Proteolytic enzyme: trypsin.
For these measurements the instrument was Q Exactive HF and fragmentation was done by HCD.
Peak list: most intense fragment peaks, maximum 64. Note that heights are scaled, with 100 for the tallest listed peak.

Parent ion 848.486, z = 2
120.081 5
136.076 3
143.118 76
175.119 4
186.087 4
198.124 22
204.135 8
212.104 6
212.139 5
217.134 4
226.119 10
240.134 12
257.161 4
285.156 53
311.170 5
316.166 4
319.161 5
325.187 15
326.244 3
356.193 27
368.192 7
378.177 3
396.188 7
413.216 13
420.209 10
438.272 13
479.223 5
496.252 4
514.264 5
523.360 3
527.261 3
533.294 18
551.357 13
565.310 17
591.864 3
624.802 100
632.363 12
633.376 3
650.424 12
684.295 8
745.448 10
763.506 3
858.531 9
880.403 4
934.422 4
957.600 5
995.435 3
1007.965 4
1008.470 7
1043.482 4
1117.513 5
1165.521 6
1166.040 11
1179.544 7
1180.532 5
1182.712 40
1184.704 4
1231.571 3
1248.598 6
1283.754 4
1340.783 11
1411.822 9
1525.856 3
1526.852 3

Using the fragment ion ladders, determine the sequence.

Precursor m/z 848.486, charge 2+, neutral mass 1694.957 Da.

y-ion series, C-terminus onward, starting at 19.018 (water plus a proton):
y2 204.135: +185.117 = tentatively G + K, order unknown
y3 319.161: +115.026 = D
y4 420.209: +101.048 = T
y5 533.294: +113.085 = L/I
y6 632.363: +99.069 = V
y7 745.448: +113.085 = L/I
y8 858.531: +113.083 = L/I
y9 957.600: +99.069 = V
y11 1182.712: +225.112 = tentatively P + Q, order unknown
y12 1283.754: +101.042 = T
y13 1340.783: +57.029 = G
y14 1411.822: +71.039 = A
y15 1525.856: +114.034 = N
Intact peptide (MH+) less the final y ion: 170.11 = L/I with the terminal +57.02

b ladder (N-terminus first), start = proton (1.007):
b2 285.156: +284.149 = tentatively Q + R, order unknown
b3 356.193: +71.037 = A
b4 413.216: +57.023 = G
b5 514.264: +101.048 = T

Sequence with mass gaps: (cam)-LNAGT[225.112]VLLVLTD[185.117]. Leu and Ile weigh the same, so both are written L.

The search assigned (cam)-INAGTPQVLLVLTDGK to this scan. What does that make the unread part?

The gap of 225.112 is PQ, calculated 225.111.
The gap of 185.117 is GK, calculated 185.116.
Whole peptide: calculated 1694.957 Da, measured 1694.957.

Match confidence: 0.90
Labelled peaks:
143.118 a(1)
186.087 internal NA
198.124 internal PQ-CO
204.135 y(2)
226.119 internal PQ
257.161 a(2)
285.156 b(2)
319.161 y(3)
325.187 internal PQV
326.244 internal VLL
356.193 b(3)
396.188 b(4)-NH3
413.216 b(4)
420.209 y(4)
438.272 internal PQVL
496.252 b(5)-H2O
514.264 b(5)
533.294 y(5)
551.357 internal PQVLL
591.864 y(11) 2+
632.363 y(6)
633.376 y(12)-H2O 2+
650.424 internal PQVLLV
745.448 y(7)
858.531 y(8)
957.600 y(9)
1182.712 y(11)
1283.754 y(12)
1340.783 y(13)
1411.822 y(14)
1525.856 y(15)
1526.852 y(15) isotope